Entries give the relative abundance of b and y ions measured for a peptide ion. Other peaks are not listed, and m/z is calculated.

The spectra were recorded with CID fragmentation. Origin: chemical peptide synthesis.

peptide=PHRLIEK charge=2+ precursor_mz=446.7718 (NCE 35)
147.1128 200 y1
235.1190 270 b2
251.6654 20 y4++
252.6557 20 b4++
276.1554 200 y2
309.1977 160 b5++
373.7190 609 b6++
389.2395 220 y3
391.2201 130 b3
398.2454 869 y6++
502.3235 120 y4
504.3041 150 b4
617.3882 729 b5
658.4246 360 y5
746.4308 999 b6
795.4835 160 y6

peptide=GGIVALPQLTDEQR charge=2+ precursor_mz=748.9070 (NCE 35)
327.2027 20 b4
398.2398 110 b5
432.2201 10 y3
493.7487 60 y8++
511.3239 310 b6
547.2471 40 y4
550.2908 30 y9++
635.3435 40 y11++
648.2947 50 y5
761.3788 20 y6
849.5193 40 b9
889.4374 10 y7
950.5670 30 b10
986.4902 999 y8
1099.5742 140 y9
1170.6113 90 y10

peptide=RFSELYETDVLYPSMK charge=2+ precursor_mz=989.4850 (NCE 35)
304.1768 12 b2
365.1853 37 y3
391.2088 24 b3
462.2381 402 y4
476.7440 49 y8++
520.2514 49 b4
527.2679 24 y9++
571.2617 85 b9++
591.7892 24 y10++
620.7958 73 b10++
625.3014 146 y5
633.3355 37 b5
673.3209 24 y11++
677.3379 61 b11++
729.8629 73 y12++
738.3855 110 y6
758.8696 61 b12++
794.3842 73 y13++
796.3988 122 b6
807.3959 73 b13++
837.4539 219 y7
911.4344 97 y15++
916.4322 37 b15++
925.4414 573 b7
952.4808 158 y8
1026.4891 24 b8
1053.5286 110 y9
1141.5160 414 b9
1182.5710 61 y10
1240.5845 158 b10
1345.6344 73 y11
1353.6685 414 b11
1458.7185 49 y12
1516.7318 999 b12
1587.7611 12 y13
1700.8167 37 b14
1821.8616 61 y15
1831.8571 61 b15

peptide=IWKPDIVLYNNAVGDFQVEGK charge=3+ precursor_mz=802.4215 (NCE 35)
263.1628 10 b4++
300.1707 40 b2
320.6763 10 b5++
333.1768 70 y3
428.2656 30 b3
432.2453 60 y4
483.2946 70 b8++
489.7482 70 y9++
525.3184 20 b4
560.3038 60 y5
564.8262 40 b9++
582.2882 70 y11++
621.8477 30 b10++
639.3097 30 y12++
640.3453 20 b5
678.8691 60 b11++
707.3723 130 y6
714.3877 230 b12++
720.8413 90 y13++
753.4294 80 b6
763.9219 320 b13++
777.3834 30 y14++
792.4327 50 b14++
822.3992 110 y7
826.9175 30 y15++
849.9461 20 b15++
852.4978 120 b7
879.4207 999 y8
883.4596 30 y16++
923.4803 40 b16++
965.5818 110 b8
978.4891 500 y9
987.5096 80 b17++
989.4995 110 y18++
1037.0438 110 b18++
1049.5262 100 y10
1053.5470 90 y19++
1101.5652 200 b19++
1128.6451 70 b9
1130.0758 40 b20++
1146.5865 20 y20++
1163.5691 50 y11
1242.6881 20 b10
1277.6121 40 y12
1427.7682 20 b12
1440.6754 10 y13

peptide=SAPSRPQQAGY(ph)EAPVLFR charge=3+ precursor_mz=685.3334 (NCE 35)
316.2000 53 y5++
499.2623 105 b5
566.2654 210 y9++
601.7839 105 y10++
612.2639 210 b11++
631.3926 473 y5
676.7852 158 b12++
702.4297 105 y6
712.3037 368 b13++
778.3689 210 y13++
831.4723 158 y7
899.9354 53 y15++
923.4694 105 b9
940.4406 53 b17++
948.4619 999 y16++

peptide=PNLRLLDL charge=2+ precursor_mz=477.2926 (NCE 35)
212.1030 90 b2
247.1288 130 y2
297.6897 20 b5++
325.1870 30 b3
354.2318 80 b6++
360.2129 10 y3
411.7452 999 b7++
594.3722 60 b5
629.3981 70 y5
707.4563 260 b6
742.4822 140 y6
822.4832 210 b7
856.5251 80 y7